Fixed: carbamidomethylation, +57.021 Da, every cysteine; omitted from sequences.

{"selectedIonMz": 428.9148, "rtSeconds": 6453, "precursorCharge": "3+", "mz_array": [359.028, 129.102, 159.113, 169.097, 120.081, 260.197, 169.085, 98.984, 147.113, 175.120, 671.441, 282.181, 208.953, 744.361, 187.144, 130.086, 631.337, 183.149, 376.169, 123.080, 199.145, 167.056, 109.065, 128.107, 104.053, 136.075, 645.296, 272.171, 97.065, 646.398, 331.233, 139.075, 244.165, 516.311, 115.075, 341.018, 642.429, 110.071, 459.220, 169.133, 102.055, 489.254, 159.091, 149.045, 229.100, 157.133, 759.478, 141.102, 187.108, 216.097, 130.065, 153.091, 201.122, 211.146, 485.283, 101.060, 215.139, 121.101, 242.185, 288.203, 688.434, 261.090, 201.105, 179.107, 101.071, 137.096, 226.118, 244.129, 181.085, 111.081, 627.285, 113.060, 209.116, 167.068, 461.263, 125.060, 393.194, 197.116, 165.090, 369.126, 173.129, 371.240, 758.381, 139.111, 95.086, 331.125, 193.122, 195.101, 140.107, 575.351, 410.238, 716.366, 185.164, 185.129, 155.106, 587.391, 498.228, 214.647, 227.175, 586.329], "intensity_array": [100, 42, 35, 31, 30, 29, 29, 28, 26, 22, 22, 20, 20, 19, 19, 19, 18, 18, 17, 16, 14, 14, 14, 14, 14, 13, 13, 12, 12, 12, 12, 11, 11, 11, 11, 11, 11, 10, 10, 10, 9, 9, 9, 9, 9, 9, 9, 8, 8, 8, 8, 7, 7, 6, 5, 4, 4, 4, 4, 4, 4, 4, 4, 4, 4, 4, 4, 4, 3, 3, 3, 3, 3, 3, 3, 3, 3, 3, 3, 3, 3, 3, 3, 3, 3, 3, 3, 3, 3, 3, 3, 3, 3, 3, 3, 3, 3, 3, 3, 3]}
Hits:
* TNDKWVIPALK (0.90)
Mass error: -0.9 ppm
Explained intensity: 19%
From protein: Ubiquitin carboxyl-terminal hydrolase 9X (Usp9x, P70398)
Measured neutral mass: 1283.723 Da
Residues whose order the peaks leave open: T1-N2
Peak assignments: y1-H2O at 129.102; y1-NH3 at 130.086; y1 at 147.113; imm(W) at 159.091; y4^2 at 214.647; b2 at 216.097; y2-H2O at 242.185; y2 at 260.197; b3 at 331.125; y3 at 331.233; b4 at 459.220; b5-H2O at 627.285; b5 at 645.296; a6 at 716.366; b6 at 744.361

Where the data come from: The sample material stems from Mus musculus. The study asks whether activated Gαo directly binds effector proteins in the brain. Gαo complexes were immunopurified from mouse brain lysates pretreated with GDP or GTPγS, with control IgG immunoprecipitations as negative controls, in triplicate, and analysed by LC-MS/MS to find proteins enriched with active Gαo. Recorded for this sample: material: whole brain lysate immunoprecipitate; treatment: anti-Gαo IP, GTPγS; dose: 100 µM nucleotide; extract: gel plug in-gel tryptic digest. The protease here was trypsin. For these measurements the instrument was Q Exactive Plus.